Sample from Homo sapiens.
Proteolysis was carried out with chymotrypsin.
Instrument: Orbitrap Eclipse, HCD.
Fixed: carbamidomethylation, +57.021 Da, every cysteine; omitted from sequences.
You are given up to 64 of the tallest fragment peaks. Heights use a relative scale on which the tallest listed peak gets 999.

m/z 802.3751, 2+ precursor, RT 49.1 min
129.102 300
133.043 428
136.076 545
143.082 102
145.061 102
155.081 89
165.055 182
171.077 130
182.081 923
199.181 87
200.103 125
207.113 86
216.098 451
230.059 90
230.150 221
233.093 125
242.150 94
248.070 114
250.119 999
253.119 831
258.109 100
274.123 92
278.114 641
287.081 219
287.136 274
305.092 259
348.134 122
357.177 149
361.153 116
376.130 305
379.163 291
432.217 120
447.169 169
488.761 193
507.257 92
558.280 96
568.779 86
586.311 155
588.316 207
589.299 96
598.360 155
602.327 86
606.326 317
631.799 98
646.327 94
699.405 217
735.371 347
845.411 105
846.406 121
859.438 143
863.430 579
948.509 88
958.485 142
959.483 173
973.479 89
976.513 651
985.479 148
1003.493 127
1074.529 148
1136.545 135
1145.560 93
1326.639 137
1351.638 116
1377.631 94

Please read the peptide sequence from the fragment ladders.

Precursor m/z 802.3751, charge 2+, neutral mass 1602.736 Da.

Reading from the C-terminal end, the y series starts at water plus a proton (19.018):
y1 182.081: +163.063 = Y
y2 253.119: +71.038 = A
y(n) 1326.639: +1073.520 = a gap of unknown composition
Delta (MH+ - last y): 277.10 = a gap consistent with N + Y

b ions, from the N-terminus, starting at a proton (1.007):
b2 278.114: +277.107 = a gap consistent with N + Y
b3 379.163: +101.049 = T
b4 507.257: +128.094 = K
b5 606.326: +99.069 = V
b6 735.371: +129.045 = E
b7 863.430: +128.059 = Q
b8 976.513: +113.083 = L/I
b9 1136.545: +160.032 = C(+57.02)
b(n) 1351.638: +215.093 = a gap consistent with N + T, or Q + S
Going from the last b ion to the whole peptide (MH+ minus water): 234.09 = a gap consistent with A + Y, or F + S, or H + P

That gives [277.107 Da]TKVEQLC[215.093 Da]AY; these steps do not settle the rest. Any L could be I.

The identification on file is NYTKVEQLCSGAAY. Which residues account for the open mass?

277.107 = NY (calculated 277.106)
215.093 = SGA (calculated 215.091)
The whole peptide comes to 1602.735 Da, against 1602.736 measured.

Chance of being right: 99%
Interpreted peaks:
mz,ion
182.081,y1
253.119,y2
1326.639,y12
278.114,b2
379.163,b3
507.257,b4
606.326,b5
735.371,b6
863.430,b7
432.217,b7++
976.513,b8
488.761,b8++
1136.545,b9
568.779,b9++
1351.638,b12
361.153,b3-H2O
588.316,b5-H2O
589.299,b5-NH3
845.411,b7-H2O
846.406,b7-NH3
959.483,b8-NH3
631.799,b11-H2O++
250.119,a2
143.082,int. AA
145.061,int. SG
200.103,int. GAA
216.098,int. SGA
230.059,int. CS-H2O
230.150,int. TK
242.150,int. QL
248.070,int. CS
258.109,int. EQ
274.123,int. LC
287.081,int. CSG-H2O
287.136,int. SGAA
305.092,int. CSG
357.177,int. VEQ
376.130,int. CSGA
133.043,imm C(cam)
136.076,imm Y